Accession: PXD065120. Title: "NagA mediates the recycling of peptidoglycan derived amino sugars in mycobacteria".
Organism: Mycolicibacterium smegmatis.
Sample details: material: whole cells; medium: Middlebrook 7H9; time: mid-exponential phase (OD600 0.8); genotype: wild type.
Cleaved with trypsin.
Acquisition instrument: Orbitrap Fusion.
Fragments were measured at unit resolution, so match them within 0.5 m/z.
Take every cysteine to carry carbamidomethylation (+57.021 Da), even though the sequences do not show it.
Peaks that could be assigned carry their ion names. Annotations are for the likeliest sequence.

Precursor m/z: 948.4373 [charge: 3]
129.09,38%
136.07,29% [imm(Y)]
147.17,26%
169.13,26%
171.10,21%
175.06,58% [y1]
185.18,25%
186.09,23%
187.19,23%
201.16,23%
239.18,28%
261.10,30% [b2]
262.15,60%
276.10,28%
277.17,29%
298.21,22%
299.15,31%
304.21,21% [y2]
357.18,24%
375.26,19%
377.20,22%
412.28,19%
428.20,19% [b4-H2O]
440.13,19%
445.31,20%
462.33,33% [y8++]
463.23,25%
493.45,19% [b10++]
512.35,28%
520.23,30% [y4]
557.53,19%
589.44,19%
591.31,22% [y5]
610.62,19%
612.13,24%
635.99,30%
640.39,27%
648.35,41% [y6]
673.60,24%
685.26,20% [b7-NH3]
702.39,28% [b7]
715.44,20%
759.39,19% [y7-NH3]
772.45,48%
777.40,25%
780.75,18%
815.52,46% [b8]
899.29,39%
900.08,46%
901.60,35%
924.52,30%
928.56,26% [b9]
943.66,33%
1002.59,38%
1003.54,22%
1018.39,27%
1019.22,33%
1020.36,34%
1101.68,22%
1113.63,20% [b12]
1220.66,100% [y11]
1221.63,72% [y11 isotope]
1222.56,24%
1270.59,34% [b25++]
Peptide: LM(ox)QGQGAIIGAGAM(ox)EYPAEFQGASEER, fairly high, 90%
PTMs: oxidation on M2 and oxidation on M14; Elemental formula: C120H187N33O43S2; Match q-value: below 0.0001; Protein: Multifunctional 2-oxoglutarate metabolism enzyme (kgd, A0R2B1); Protein positions: 270-296; Species: Mycolicibacterium smegmatis